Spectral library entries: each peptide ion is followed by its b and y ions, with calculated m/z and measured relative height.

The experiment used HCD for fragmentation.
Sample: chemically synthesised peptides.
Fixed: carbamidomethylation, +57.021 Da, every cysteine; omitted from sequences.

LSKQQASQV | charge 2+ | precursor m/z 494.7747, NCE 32
118.086 (99)[y1] 201.123 (77)[b2] 246.145 (49)[y2] 457.277 (40)[b4]
585.336 (51)[b5] 656.373 (52)[b6] 743.405 (42)[b7] 788.426 (66)[y7]
871.463 (27)[b8] 875.458 (100)[y8]

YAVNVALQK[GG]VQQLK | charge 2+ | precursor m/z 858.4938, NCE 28
147.113 (8)[y1] 235.108 (33)[b2] 260.197 (13)[y2] 334.176 (15)[b3]
388.255 (12)[y3] 448.219 (36)[b4] 516.314 (27)[y4] 547.287 (30)[b5]
549.835 (2)[y8^2+] 585.354 (7)[y9^2+] 615.382 (22)[y5] 618.325 (16)[b6]
634.888 (5)[y10^2+] 691.909 (27)[y11^2+] 728.899 (2)[b12^2+] 731.409 (9)[b7]
741.444 (26)[y12^2+] 776.962 (7)[y13^2+] 785.441 (3)[b13^2+] 857.520 (34)[y6]
859.467 (8)[b8] 985.579 (43)[y7] 1098.663 (53)[y8] 1101.605 (6)[b9]
1169.700 (100)[y9] 1200.674 (7)[b10] 1268.769 (19)[y10] 1328.732 (5)[b11]
1382.811 (20)[y11] 1456.791 (4)[b12] 1481.880 (3)[y12] 1569.875 (3)[b13]

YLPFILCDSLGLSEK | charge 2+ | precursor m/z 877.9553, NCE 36
147.113 (21)[y1] 276.155 (12)[y2] 277.155 (30)[b2] 363.187 (67)[y3]
374.207 (6)[b3] 476.271 (25)[y4] 521.276 (12)[b4] 533.293 (85)[y5]
561.279 (6)[y10^2+] 634.360 (3)[b5] 646.377 (23)[y6] 733.409 (54)[y7]
739.882 (7)[y13^2+] 848.436 (41)[y8] 1008.467 (91)[y9] 1121.551 (100)[y10]
1234.635 (55)[y11] 1381.703 (21)[y12] 1478.756 (17)[y13] 1479.755 (10)[b13]

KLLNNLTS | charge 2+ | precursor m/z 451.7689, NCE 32
106.050 (64)[y1] 207.098 (72)[y2] 235.160 (4)[b4^2+] 242.186 (11)[b2]
292.182 (8)[b5^2+] 348.724 (3)[b6^2+] 355.270 (22)[b3] 399.248 (14)[b7^2+]
469.313 (24)[b4] 583.356 (100)[b5] 696.440 (54)[b6] 797.488 (11)[b7]

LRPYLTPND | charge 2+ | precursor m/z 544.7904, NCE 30
134.045 (2)[y1] 248.088 (13)[y2] 270.192 (14)[b2] 322.200 (1)[b5^2+]
345.140 (94)[y3] 372.724 (7)[b6^2+] 421.250 (3)[b7^2+] 446.188 (16)[y4]
478.272 (2)[b8^2+] 530.309 (6)[b4] 643.393 (31)[b5] 744.440 (100)[b6]
819.388 (4)[y7] 955.536 (2)[b8]

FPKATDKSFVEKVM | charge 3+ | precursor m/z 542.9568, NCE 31
150.058 (100)[y1] 245.128 (31)[b2] 249.127 (35)[y2] 373.223 (15)[b3]
376.704 (12)[y6^2+] 377.222 (27)[y3] 394.719 (31)[b7^2+] 420.220 (23)[y7^2+]
438.235 (42)[b8^2+] 444.261 (19)[b4] 484.268 (31)[y8^2+] 506.264 (35)[y4]
511.769 (19)[b9^2+] 545.308 (8)[b5] 561.303 (19)[b10^2+] 592.305 (23)[y10^2+]
605.333 (62)[y5] 625.824 (31)[b11^2+] 627.824 (54)[y11^2+] 660.335 (38)[b6]
689.872 (62)[b12^2+] 691.871 (69)[y12^2+] 739.406 (54)[b13^2+] 740.397 (65)[y13^2+]
752.401 (31)[y6] 788.430 (35)[b7] 839.433 (38)[y7] 875.462 (8)[b8]
1121.599 (8)[b10] 1250.642 (4)[b11]